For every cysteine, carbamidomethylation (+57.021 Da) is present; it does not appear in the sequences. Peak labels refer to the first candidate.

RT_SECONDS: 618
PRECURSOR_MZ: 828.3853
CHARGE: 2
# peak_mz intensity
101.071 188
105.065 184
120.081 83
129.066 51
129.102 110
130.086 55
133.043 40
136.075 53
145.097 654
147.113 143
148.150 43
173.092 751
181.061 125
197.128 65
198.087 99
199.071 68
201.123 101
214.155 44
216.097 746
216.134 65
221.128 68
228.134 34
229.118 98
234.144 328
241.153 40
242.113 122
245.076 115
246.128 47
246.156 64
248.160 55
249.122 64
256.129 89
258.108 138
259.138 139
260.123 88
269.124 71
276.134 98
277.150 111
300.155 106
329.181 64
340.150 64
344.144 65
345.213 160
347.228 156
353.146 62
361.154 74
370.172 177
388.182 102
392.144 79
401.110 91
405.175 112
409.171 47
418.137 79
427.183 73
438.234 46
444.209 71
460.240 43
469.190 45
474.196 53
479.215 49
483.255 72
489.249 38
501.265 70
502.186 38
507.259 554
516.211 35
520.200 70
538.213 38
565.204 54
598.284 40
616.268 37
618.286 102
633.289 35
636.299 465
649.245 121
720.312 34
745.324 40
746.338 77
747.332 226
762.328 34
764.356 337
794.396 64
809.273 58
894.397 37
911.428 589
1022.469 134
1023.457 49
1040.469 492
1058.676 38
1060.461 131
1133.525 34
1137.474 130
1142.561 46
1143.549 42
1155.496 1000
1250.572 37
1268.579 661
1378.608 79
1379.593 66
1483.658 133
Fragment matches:
  147.11 y1
  234.14 y2
  347.23 y3
  507.26 y4
  636.30 y5
  764.36 y6
  911.43 y7
  1040.47 y8
  1155.50 y9
  1268.58 y10
  1483.66 y12
  173.09 b2
  260.12 b3
  388.18 b4
  501.27 b5
  129.10 y1-H2O
  130.09 y1-NH3
  216.13 y2-H2O
  489.25 y4-H2O
  618.29 y5-H2O
  747.33 y6-NH3
  894.40 y7-NH3
  1250.57 y10-H2O
  242.11 b3-H2O
  370.17 b4-H2O
  483.26 b5-H2O
  598.28 b6-H2O
  145.10 a2
  198.09 int. SQ-H2O
  201.12 int. LS
  216.10 int. SQ
  229.12 int. LD
  245.08 int. DE
  258.11 int. QE
  276.13 int. FQ
  329.18 int. SQL
  361.15 int. CLS
  392.14 int. DEF
  405.18 int. EFQ
  418.14 int. QEC
  444.21 int. SQLD
  520.20 int. DEFQ
  565.20 int. FQEC
  101.07 immonium Q
  120.08 immonium F
  133.04 immonium C(cam)
Leading candidate: TASQLDEFQECLSK - very strong, 99%
Chemical formula: C69H110N18O27S
Calculated monoisotopic mass: 1654.7509 Da
Intensity explained: 73%
Backbone bonds with an ion: 12 of 13

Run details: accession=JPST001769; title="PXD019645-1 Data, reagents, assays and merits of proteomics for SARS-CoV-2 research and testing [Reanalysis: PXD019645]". Protein digestion was performed with trypsin. Source instrument: Orbitrap Fusion Lumos.